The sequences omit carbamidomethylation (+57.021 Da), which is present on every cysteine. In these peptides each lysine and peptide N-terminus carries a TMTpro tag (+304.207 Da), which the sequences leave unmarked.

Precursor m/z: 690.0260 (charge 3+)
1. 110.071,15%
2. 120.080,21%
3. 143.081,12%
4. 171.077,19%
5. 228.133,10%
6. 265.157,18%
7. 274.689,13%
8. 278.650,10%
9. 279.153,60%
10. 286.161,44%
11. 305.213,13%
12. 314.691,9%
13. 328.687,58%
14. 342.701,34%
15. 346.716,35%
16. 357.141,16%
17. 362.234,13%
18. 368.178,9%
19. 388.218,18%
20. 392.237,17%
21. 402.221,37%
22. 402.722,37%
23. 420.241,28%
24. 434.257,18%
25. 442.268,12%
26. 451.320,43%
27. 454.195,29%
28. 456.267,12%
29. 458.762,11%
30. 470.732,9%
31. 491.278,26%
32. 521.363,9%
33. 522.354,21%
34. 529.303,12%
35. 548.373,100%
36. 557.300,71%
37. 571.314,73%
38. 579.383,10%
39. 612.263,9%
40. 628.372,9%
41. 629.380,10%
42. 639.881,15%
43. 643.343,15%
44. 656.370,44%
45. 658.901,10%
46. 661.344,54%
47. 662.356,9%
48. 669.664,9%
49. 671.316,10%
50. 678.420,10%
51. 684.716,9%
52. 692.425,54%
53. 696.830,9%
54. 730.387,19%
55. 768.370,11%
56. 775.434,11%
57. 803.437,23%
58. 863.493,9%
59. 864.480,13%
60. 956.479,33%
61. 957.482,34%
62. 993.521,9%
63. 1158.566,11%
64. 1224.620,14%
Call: DHVFLCEGEEPK
Confidence in the match: near certain, 99%
Modified residues: only the fixed ones
Calculated monoisotopic mass: 2067.0592 Da
Share of listed intensity explained: 41%
Bonds covered: 7 of 11
Protein match: Jupiter microtubule associated homolog 2 (JPT2, Q9H910)
Residues: 113-124
Precursor neutral mass: 2067.056 Da
Order not fixed by the main ion series: C6-E10
Assignments:
1. 110.071,15% = immonium H
2. 120.080,21% = immonium F
3. 143.081,12% = ?
4. 171.077,19% = ?
5. 228.133,10% = ?
6. 265.157,18% = ?
7. 274.689,13% = y2++
8. 278.650,10% = ?
9. 279.153,60% = b2++
10. 286.161,44% = ?
11. 305.213,13% = cleaved tag
12. 314.691,9% = ?
13. 328.687,58% = b3++
14. 342.701,34% = ?
15. 346.716,35% = ?
16. 357.141,16% = ?
17. 362.234,13% = ?
18. 368.178,9% = ?
19. 388.218,18% = ?
20. 392.237,17% = ?
21. 402.221,37% = b4++
22. 402.722,37% = b4++ isotope
23. 420.241,28% = b1
24. 434.257,18% = ?
25. 442.268,12% = ?
26. 451.320,43% = y1
27. 454.195,29% = ?
28. 456.267,12% = ?
29. 458.762,11% = b5++
30. 470.732,9% = ?
31. 491.278,26% = ?
32. 521.363,9% = ?
33. 522.354,21% = ?
34. 529.303,12% = a2
35. 548.373,100% = y2
36. 557.300,71% = b2
37. 571.314,73% = ?
38. 579.383,10% = ?
39. 612.263,9% = ?
40. 628.372,9% = a3
41. 629.380,10% = ?
42. 639.881,15% = ?
43. 643.343,15% = ?
44. 656.370,44% = b3
45. 658.901,10% = ?
46. 661.344,54% = ?
47. 662.356,9% = ?
48. 669.664,9% = ?
49. 671.316,10% = ?
50. 678.420,10% = ?
51. 684.716,9% = ?
52. 692.425,54% = ?
53. 696.830,9% = ?
54. 730.387,19% = ?
55. 768.370,11% = ?
56. 775.434,11% = ?
57. 803.437,23% = b4
58. 863.493,9% = ?
59. 864.480,13% = ?
60. 956.479,33% = ?
61. 957.482,34% = ?
62. 993.521,9% = ?
63. 1158.566,11% = ?
64. 1224.620,14% = ?

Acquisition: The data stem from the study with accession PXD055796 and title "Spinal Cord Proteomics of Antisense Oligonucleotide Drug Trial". Species: Homo sapiens. Digestion of the proteins employed trypsin. Acquisition details: instrument Orbitrap Astral, fragmentation HCD.